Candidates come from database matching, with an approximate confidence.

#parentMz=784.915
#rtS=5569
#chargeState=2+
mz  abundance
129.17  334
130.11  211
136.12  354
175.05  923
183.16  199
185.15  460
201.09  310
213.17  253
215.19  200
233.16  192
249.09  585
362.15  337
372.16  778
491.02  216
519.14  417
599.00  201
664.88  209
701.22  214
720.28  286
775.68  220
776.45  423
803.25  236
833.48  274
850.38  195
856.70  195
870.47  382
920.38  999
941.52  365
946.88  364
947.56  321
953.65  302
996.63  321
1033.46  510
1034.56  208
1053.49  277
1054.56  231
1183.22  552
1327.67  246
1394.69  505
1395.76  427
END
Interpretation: [-17.0265]-QFLFLSINRYER, 0.90
Chemical formula: C74H109N19O19 | Calculated monoisotopic mass: 1567.8147 Da | Matched intensity: 37% | Cleavages seen: 4 of 11 | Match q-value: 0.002 | Protein match: Alpha-1,3/1,6-mannosyltransferase ALG2 (Alg2, Q9DBE8) | Neutral mass: 1567.815 Da | Stretches of unproven order: Q1-L3, L5-S6, I7-E11
Peaks accounted for: 175.05 (y1); 372.16 (b3); 1033.46 (y8-NH3); 1394.69 (b11); 1395.76 (b11 isotope); 519.14 (b4); 136.12 (Imm-Y); 720.28 (y5-NH3); 833.48 (y6-NH3); 775.68 (p-H2O^2+); 701.22 (b6-H2O); 1034.56 (y8-NH3 isotope); 850.38 (y6)

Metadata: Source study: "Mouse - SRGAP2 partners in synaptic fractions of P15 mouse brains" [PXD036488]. The sample was sourced from Mus musculus. Conditions of this sample: strain: Swiss; material: brain synaptic membrane fraction; time: postnatal day 15; extract: co-immunoprecipitation, on-bead tryptic digest. The proteins underwent trypsin digestion. The peptide ions were fragmented by HCD; the mass spectrometer was Orbitrap Fusion. Low-resolution MS/MS; allow 0.5 m/z on fragment masses.